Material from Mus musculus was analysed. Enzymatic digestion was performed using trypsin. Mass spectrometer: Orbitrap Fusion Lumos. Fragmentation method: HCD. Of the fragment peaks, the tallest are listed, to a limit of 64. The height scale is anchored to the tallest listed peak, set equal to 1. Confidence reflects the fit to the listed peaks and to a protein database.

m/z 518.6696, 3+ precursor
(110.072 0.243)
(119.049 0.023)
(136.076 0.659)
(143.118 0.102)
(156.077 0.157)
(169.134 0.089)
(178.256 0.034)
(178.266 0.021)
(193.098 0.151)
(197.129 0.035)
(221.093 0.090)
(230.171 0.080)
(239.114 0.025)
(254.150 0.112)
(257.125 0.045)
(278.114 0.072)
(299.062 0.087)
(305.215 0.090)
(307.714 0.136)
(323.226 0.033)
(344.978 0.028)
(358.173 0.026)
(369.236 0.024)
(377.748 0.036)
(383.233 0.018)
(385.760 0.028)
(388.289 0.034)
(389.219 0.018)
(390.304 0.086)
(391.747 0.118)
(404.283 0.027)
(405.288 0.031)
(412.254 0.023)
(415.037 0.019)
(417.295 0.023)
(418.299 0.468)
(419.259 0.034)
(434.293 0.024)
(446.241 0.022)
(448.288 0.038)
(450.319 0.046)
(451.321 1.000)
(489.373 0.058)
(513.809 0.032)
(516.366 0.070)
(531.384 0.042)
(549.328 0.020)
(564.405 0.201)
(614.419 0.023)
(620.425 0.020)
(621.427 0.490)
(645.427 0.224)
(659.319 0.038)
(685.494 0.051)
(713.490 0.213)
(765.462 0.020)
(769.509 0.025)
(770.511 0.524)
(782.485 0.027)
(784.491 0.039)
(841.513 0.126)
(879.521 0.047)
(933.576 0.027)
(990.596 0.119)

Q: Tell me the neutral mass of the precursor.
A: It comes to 1552.987 Da, via (m/z − 1.00728) × 3.

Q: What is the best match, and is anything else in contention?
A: [+304.2071]-LVPVGYGIK[+304.2071] (99%)

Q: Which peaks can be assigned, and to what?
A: 451.321 -> y1, 564.405 -> y2, 621.427 -> y3, 784.491 -> y4, 841.513 -> y5, 418.299 -> b1, 614.419 -> b3, 713.490 -> b4, 770.511 -> b5, 933.576 -> b6, 990.596 -> b7, 434.293 -> y1-NH3, 390.304 -> a1, 489.373 -> a2, 685.494 -> a4, 169.134 -> int. VP-CO, 193.098 -> int. GY-CO, 197.129 -> int. VP, 221.093 -> int. GY, 254.150 -> int. PVG, 278.114 -> int. GYG, 136.076 -> Imm-Y, 305.215 -> cleaved tag

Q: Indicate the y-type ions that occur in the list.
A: y1, y2, y3, y4 and y5.

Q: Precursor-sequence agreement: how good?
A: Referenced to the computed m/z of 518.6685, the error is +2.0 ppm.

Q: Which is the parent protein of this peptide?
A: Elongation factor 1-beta (Eef1b, O70251), residues 177 to 185 (other genes whose proteins hold it: 1).